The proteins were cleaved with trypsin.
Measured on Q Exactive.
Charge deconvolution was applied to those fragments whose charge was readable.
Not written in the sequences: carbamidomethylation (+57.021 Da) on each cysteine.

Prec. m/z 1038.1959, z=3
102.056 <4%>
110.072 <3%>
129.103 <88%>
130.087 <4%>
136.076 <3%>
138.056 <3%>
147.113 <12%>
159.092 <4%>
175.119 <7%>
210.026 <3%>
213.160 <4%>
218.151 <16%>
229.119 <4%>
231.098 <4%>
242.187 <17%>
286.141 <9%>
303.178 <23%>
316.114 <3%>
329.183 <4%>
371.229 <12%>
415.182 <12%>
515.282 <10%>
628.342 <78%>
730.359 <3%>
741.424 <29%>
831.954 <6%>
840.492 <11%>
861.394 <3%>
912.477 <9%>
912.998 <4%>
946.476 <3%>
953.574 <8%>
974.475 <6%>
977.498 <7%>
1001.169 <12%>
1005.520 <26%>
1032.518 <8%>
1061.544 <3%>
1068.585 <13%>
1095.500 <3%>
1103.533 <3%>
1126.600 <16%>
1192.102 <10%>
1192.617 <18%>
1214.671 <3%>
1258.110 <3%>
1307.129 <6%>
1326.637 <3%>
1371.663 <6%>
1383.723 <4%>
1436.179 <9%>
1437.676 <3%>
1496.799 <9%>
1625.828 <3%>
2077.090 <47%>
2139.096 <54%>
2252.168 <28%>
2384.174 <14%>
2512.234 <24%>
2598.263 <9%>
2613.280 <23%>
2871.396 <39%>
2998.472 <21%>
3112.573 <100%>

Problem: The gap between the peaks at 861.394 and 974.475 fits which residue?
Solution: Delta = 113.081; match: leucine or isoleucine (L/I) (residue mass 113.084).

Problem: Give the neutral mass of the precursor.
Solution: 3111.566 Da, i.e. (m/z − 1.00728) × 3.

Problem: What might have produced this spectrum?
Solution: IKEETEMIEGEVVEISIDRPSVNPAEAK
Confidence in the match: 0.99

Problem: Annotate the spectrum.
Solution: 147.113 -> y1, 218.151 -> y2, 515.282 -> y5, 912.477 -> y9, 1068.585 -> y10, 1383.723 -> y13, 1496.799 -> y14, 1625.828 -> y15, 1005.520 -> y19^2, 2139.096 -> y20, 2252.168 -> y21, 1126.600 -> y21^2, 1192.102 -> y22^2, 2512.234 -> y23, 2613.280 -> y24, 1371.663 -> y25^2, 2871.396 -> y26, 1436.179 -> y26^2, 242.187 -> b2, 371.229 -> b3, 730.359 -> b6, 861.394 -> b7, 974.475 -> b8, 1103.533 -> b9, 2598.263 -> b23, 129.103 -> y1-H2O, 130.087 -> y1-NH3, 329.183 -> y3-H2O, 1061.544 -> y20-NH3^2, 1032.518 -> precursor-NH3^3, 3112.573 -> precursor, 229.119 -> int(EV), 231.098 -> int(ET), 286.141 -> int(GEV), 316.114 -> int(EGE), 415.182 -> int(EGEV), 102.056 -> immonium E

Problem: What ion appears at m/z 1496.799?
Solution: That's y14 at m/z 1496.799, in other words the last 14 residues (ISIDRPSVNPAEAK), charge 1+.

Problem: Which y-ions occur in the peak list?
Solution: y1, y2, y5, y9, y10, y13, y14, y15, y19, y20, y21, y22, y23, y24, y25 and y26.